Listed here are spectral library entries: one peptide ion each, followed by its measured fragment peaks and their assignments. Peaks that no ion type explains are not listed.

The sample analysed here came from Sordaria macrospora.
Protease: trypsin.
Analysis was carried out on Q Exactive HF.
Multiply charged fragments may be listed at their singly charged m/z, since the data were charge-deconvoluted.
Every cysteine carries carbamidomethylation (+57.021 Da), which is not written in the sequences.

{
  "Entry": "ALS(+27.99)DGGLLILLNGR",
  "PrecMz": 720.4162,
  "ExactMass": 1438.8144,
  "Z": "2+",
  "peakList": {"157.134": [87, "a2"],"175.119": [19, "y1"],"185.129": [37, "b2"],"227.176": [6, "internal-LL"],"228.136": [8, "internal-LN"],"232.140": [13, "y2"],"300.155": [6, "b3"],"329.157": [6, "y3-NH3"],"341.218": [7, "internal-LLN"],"346.184": [32, "y3"],"459.268": [39, "y4"],"511.215": [9, "b6-H2O"],"529.225": [7, "b6"],"572.353": [80, "y5"],"614.316": [9, "a7"],"642.311": [13, "b7"],"685.437": [82, "y6"],"755.400": [7, "b8"],"798.522": [100, "y7"],"911.613": [21, "y8"],"968.630": [15, "y9"],"1025.648": [36, "y10"],"1140.666": [20, "y11"],"1255.702": [64, "y12"]}
}
Estimated confidence: very likely